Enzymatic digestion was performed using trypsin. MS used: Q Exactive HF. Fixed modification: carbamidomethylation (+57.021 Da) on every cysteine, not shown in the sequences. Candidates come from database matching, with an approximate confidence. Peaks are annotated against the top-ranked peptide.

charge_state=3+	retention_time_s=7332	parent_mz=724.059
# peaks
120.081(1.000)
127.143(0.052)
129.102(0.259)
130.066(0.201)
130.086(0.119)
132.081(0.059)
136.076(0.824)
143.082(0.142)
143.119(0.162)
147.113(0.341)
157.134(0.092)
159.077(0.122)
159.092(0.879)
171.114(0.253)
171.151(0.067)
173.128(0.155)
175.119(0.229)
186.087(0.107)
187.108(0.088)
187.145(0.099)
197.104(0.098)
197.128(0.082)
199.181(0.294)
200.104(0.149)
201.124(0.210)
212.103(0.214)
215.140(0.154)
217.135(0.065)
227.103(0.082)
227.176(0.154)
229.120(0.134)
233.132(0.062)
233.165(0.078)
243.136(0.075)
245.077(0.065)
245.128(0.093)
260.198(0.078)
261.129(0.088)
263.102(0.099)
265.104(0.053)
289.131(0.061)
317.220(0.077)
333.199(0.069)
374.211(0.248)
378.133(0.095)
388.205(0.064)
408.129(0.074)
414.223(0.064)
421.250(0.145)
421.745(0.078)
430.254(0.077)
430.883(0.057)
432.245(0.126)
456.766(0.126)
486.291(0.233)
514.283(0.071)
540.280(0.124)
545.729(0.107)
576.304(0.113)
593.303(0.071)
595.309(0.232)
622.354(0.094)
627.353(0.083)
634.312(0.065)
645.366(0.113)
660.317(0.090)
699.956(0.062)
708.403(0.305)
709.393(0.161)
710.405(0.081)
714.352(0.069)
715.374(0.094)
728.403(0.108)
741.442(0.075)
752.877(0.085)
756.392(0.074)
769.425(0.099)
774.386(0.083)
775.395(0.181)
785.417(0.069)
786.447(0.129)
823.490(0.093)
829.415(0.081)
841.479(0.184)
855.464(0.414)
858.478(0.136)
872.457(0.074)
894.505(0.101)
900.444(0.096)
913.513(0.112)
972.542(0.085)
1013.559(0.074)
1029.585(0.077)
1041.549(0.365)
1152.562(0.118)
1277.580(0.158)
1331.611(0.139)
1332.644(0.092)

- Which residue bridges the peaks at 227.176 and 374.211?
  The gap amounts to 147.035; the matching residue is methionine (M) with oxidation at residue mass 147.035.

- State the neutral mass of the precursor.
  2169.155 Da, calculated as (m/z − 1.00728) × 3.

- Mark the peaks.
  y1 +K (147.113) | y3 +AV (317.220) | y4 +D (432.245) | y5 +Y (595.309) | y6 +I (708.403) | y7 +F (855.464) | y8 +W (1041.549) | b2 +II (227.176) | b3 +M(ox) (374.211) | b6 +IGT (645.366) | y1-H2O (129.102) | y1-NH3 (130.086) | y9-NH3 (1152.562) | y9-H2O++ (576.304) | b6-H2O (627.353) | b8-H2O (841.479) | a2 (199.181) | int AA (143.082) | int IG-CO (143.119) | int GT (159.077) | int IG (171.114) | int TL-CO (187.145) | int TL-H2O (197.128) | int AQ (200.104) | int TL (215.140) | int IM(ox)-CO (233.132) | int IM(ox) (261.129) | imm(F) (120.081) | imm(Y) (136.076) | imm(W) (159.092)

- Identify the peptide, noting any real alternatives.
  IIM(ox)IGTLTAAQWFIYDAVK
P(correct): 99%
Alternative assignments: none in contention

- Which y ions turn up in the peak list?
  y1, y3, y4, y5, y6, y7 and y8.

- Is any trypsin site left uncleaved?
  There are none.

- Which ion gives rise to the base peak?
  mz=120.081; ion=imm(F); description=the immonium ion of phenylalanine

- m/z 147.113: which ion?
  At m/z 147.113: y1, corresponding to the last residue (K), charge 1+.